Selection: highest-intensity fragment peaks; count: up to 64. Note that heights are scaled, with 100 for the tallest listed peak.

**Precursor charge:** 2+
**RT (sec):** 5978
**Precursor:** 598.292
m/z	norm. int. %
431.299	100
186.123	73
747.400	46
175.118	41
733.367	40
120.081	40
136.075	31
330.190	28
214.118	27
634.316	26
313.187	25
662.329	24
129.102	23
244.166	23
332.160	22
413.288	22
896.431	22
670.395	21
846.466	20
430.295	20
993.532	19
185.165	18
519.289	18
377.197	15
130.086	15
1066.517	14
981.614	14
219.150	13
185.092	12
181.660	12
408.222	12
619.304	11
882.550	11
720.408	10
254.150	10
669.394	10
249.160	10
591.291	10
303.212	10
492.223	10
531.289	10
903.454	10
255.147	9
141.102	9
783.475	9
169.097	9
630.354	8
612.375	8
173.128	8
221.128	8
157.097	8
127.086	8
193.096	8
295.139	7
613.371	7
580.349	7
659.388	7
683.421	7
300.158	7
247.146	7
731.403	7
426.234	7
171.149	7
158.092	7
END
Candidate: ADLYAAVDAMR
Est. probability: 99%
Alternatives: none
Modifications: none
Elemental formula: C51H82N14O17S
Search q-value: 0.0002
Species: Mycobacterium tuberculosis
Residues whose order the peaks leave open: A1-L3, A9-M10
Annotation: immonium Y (136.075); y(1)-NH3 (158.092); y(1) (175.118); b(3) (300.158); y(3) (377.197); y(4) (492.223); y(5) (591.291); y(6) (662.329); y(7) (733.367); y(8) (896.431)

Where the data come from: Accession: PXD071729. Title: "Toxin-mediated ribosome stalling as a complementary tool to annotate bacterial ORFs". The sample was sourced from Mycobacterium tuberculosis H37Rv. The protein sample was treated with trypsin for digestion. Instrument: Orbitrap Eclipse.